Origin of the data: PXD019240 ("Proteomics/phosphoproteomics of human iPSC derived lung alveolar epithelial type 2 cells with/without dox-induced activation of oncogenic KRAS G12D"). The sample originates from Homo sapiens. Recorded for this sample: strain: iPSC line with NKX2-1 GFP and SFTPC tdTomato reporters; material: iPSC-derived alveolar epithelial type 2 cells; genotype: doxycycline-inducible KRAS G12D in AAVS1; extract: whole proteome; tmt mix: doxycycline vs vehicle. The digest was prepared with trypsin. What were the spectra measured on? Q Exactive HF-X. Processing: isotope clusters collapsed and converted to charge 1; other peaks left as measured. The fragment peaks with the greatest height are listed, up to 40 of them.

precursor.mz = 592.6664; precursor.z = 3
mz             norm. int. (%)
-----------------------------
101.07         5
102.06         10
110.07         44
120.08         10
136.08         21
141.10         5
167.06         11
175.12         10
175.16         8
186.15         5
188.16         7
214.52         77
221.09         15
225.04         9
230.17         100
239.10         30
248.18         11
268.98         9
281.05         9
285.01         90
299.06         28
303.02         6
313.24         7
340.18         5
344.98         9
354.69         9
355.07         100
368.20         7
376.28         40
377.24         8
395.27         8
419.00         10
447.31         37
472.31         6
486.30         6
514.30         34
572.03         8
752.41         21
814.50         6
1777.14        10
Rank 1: (tmt)-FHHTFSTEIAK(tmt)
Assignment confidence: 0.99
Formula: C77[13C]8H128N18[15N]2O21; Calculated mass: 1774.9772 Da; Share of listed intensity explained: 37%; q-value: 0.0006; Measured neutral mass: 1774.977 Da
Annotated peaks: y1 = 376.28; y2 = 447.31; b1 = 377.24; b2 = 514.30; b4 = 752.41; a2 = 486.30; imm(E) = 102.06; imm(H) = 110.07; imm(F) = 120.08; tag ion = 230.17